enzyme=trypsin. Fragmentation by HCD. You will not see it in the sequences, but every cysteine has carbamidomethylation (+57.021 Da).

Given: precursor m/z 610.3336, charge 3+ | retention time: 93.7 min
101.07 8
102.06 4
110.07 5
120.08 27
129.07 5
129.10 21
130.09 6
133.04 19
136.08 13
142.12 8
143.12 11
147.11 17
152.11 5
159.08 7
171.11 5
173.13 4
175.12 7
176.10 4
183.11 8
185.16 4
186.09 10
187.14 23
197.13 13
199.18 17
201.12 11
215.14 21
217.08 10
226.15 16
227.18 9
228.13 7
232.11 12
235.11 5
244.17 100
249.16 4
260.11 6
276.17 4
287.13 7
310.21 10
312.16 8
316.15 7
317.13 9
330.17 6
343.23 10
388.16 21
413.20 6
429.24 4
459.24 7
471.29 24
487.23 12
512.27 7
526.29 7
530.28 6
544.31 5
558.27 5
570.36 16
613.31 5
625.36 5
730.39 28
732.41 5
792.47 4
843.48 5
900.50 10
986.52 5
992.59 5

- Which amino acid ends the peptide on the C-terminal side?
  The residue is lysine (K).

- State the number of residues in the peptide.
  Peptide length = 18 residues.

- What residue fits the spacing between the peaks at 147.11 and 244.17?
  The interval measures 97.06 and matches proline (P), residue mass 97.05.

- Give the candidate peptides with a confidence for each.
  LTLSEVTGQGLCVGAVPK
Posterior probability: 0.99
Alternative assignments: none close

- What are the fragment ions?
  m/z 101.07: imm Q
m/z 102.06: imm E
m/z 129.07: int. GA
m/z 129.10: y1-H2O
m/z 130.09: y1-NH3
m/z 133.04: imm C(cam)
m/z 143.12: int. GL-CO
m/z 147.11: y1
m/z 159.08: int. TG
m/z 171.11: int. GL
m/z 173.13: int. LS-CO
m/z 183.11: int. LS-H2O
m/z 186.09: int. GQ
m/z 187.14: a2
m/z 197.13: b2-H2O
m/z 201.12: int. LS
m/z 215.14: b2
m/z 217.08: int. SE
m/z 226.15: y2-H2O
m/z 228.13: int. VGA
m/z 232.11: int. CV-CO
m/z 244.17: y2
m/z 260.11: int. CV
m/z 287.13: int. TGQ
m/z 310.21: b3-H2O
m/z 312.16: int. LSE-H2O
m/z 316.15: int. SEV
m/z 317.13: int. CVG
m/z 330.17: int. LSE
m/z 343.23: y3
m/z 388.16: int. CVGA
m/z 471.29: y5
m/z 526.29: b5-H2O
m/z 570.36: y6
m/z 625.36: b6-H2O
m/z 730.39: y7
m/z 843.48: y8
m/z 900.50: y9
m/z 986.52: b10